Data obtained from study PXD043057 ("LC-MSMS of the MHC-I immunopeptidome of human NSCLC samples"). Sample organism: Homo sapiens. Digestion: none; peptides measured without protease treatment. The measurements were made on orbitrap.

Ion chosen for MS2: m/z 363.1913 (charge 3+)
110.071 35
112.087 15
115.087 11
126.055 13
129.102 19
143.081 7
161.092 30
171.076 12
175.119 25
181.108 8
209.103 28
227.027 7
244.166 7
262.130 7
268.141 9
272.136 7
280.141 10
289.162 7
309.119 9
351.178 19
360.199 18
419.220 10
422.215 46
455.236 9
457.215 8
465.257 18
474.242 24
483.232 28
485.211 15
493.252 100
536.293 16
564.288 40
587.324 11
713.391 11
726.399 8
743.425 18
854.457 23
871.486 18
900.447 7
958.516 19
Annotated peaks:
* 483.232 = b4-H2O
* 175.119 = y1
* 474.242 = y4
* 854.457 = y7-NH3
* 958.516 = y8
* 360.199 = y3
* 743.425 = y6
* 871.486 = y7
* 112.087 = immonium R-NH3
* 587.324 = y5
* 726.399 = y6-NH3
* 457.215 = y4-NH3
* 289.162 = y2
* 272.136 = y2-NH3
First choice: ESQRINANR
Confidence in the match: almost certain
Next best: none in contention
Modifications: none | Calculated mass: 1086.5530 Da | Mass error: -0.9 ppm | Explained intensity: 31% | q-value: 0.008 | Source protein: Myosin-11 (MYH11, P35749) | Protein's organism: Homo sapiens | Residues the ladder does not order: none